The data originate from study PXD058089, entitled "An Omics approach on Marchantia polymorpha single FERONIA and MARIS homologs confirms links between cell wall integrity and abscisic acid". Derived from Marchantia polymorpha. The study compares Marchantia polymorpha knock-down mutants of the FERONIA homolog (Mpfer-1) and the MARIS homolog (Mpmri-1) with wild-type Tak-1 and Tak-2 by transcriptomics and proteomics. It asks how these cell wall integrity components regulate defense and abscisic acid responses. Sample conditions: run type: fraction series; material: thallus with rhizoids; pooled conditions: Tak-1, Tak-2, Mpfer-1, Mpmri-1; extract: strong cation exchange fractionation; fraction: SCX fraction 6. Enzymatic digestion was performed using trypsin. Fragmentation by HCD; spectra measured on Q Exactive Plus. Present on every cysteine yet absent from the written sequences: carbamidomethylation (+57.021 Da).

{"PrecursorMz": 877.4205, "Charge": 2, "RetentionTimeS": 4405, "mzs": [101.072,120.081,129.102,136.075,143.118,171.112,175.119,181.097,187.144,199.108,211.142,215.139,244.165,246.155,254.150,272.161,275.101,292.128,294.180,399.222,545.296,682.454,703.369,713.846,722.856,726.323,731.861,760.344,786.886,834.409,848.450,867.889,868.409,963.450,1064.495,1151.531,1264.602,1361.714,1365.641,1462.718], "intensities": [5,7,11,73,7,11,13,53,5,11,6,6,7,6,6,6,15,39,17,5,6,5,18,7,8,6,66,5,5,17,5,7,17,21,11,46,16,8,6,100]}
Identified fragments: 175.12 y1 +R, 545.30 y4 +LQE, 703.37 y6 +GT, 834.41 y7 +M, 963.45 y8 +E, 1064.50 y9 +T, 1151.53 y10 +S, 1264.60 y11 +L, 1365.64 y12 +T, 1462.72 y13 +P, 731.86 y13++, 292.13 b2 +YQ, 722.86 y13-H2O++, 786.89 y14-H2O++, 275.10 b2-NH3, 868.41 prec-H2O++, 171.11 internal PT-CO, 181.10 internal PT-H2O, 187.14 internal TL-CO, 199.11 internal PT, 215.14 internal TL, 254.15 internal GTL-H2O, 272.16 internal GTL, 399.22 internal PTLS, 101.07 Q immonium, 136.08 Y immonium
Peptide call: YQPTLSTEMGTLQER
Reliability: very likely
Mods: none | Molecular formula: C74H120N20O27S | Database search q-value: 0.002 | Source protein: ATP synthase subunit beta, chloroplastic (atpB, P06284) | Protein positions: 296-310 | Cleavage: one end was not made by the enzyme | Order taken from the database: Y1-Q2, G10-T11, L12-E14